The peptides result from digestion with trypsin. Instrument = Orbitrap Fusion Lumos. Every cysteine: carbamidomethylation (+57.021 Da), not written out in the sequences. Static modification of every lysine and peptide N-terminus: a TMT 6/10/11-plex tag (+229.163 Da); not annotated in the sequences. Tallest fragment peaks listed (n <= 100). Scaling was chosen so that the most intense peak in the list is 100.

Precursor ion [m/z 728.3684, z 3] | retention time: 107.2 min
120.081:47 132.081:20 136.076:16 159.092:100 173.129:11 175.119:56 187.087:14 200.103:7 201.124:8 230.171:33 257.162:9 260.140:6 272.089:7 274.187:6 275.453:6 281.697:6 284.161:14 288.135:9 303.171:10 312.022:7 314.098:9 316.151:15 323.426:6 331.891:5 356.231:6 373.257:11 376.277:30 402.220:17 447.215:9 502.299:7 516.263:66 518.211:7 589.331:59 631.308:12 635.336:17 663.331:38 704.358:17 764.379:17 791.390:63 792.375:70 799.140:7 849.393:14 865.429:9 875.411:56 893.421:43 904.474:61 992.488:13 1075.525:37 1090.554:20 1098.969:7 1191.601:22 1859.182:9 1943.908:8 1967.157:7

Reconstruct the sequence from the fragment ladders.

Precursor m/z = 728.3684, charge = 3+, neutral mass = 2182.083 Da.

y series, read from the C-terminus, beginning at water plus a proton (19.018):
y1 175.119: +156.101 = R
y2 274.187: +99.068 = V
y3 373.257: +99.070 = V
y4 502.299: +129.042 = E
y5 589.331: +87.032 = S
y6 704.358: +115.027 = D
y7 791.390: +87.032 = S
y8 904.474: +113.084 = L/I
y9 1090.554: +186.080 = W
y10 1191.601: +101.047 = T
Between the last y ion and the whole peptide (MH+): 991.49 = a gap (residues unknown)

Series: b; read from: N-terminus; start: a proton (1.007):
b2 402.220: +401.213 = a gap that fits D + G, after taking off the terminal +229.16 (order open)
b3 516.263: +114.043 = N
b4 663.331: +147.068 = F
b5 792.375: +129.044 = E
b6 893.421: +101.046 = T
b7 992.488: +99.067 = V

Combined: [401.213]NFETVTWLSDSEVVR. These steps give only the mass of each gap. Any L could be I.

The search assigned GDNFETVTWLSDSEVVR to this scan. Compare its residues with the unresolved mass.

- [TMT6plex]-GD: calculated 401.211, observed 401.213
Peptide mass: 2182.075 Da (calculated).

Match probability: 99%
Ions assigned: 120.081 (immonium F); 159.092 (immonium W); 173.129 (int(TV-CO)); 175.119 (y1); 201.124 (int(TV)); 230.171 (cleaved tag); 257.162 (y2-NH3); 260.140 (int(TW-CO)); 274.187 (y2); 288.135 (int(TW)); 316.151 (int(LSD)); 356.231 (y3-NH3); 373.257 (y3); 402.220 (b2); 502.299 (y4); 516.263 (b3); 589.331 (y5); 635.336 (a4); 663.331 (b4); 704.358 (y6); 764.379 (a5); 791.390 (y7); 792.375 (b5); 865.429 (a6); 875.411 (b6-H2O); 893.421 (b6); 904.474 (y8); 992.488 (b7); 1075.525 (b8-H2O); 1090.554 (y9); 1191.601 (y10)